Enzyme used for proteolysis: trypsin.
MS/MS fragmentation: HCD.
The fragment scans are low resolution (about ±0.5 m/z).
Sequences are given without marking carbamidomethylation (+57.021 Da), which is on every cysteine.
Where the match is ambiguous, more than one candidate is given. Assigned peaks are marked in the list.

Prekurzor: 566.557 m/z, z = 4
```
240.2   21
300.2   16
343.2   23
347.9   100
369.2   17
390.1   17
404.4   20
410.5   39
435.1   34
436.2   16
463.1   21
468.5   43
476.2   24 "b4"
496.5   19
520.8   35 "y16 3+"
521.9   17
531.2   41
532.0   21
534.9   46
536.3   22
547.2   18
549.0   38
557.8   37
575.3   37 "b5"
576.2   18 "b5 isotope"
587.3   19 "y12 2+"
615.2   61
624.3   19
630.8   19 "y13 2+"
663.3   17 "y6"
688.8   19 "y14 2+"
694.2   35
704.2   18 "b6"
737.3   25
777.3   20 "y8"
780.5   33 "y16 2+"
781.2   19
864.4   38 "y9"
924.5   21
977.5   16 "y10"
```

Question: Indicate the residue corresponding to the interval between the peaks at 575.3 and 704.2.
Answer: Gap 128.9: glutamate (E), residue mass 129.0.

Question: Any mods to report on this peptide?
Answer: The answer is no.

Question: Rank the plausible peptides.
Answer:
#1 KIYAVEPSDSPVLSGGKPGPHK - 0.99

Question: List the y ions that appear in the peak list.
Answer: y6, y8, y9, y10, y12, y13, y14 and y16.

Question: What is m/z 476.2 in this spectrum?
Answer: Assignment for m/z 476.2: b4, i.e. the first 4 residues (KIYA), charge 1+.

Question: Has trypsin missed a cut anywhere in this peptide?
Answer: Missed after K1; count 1.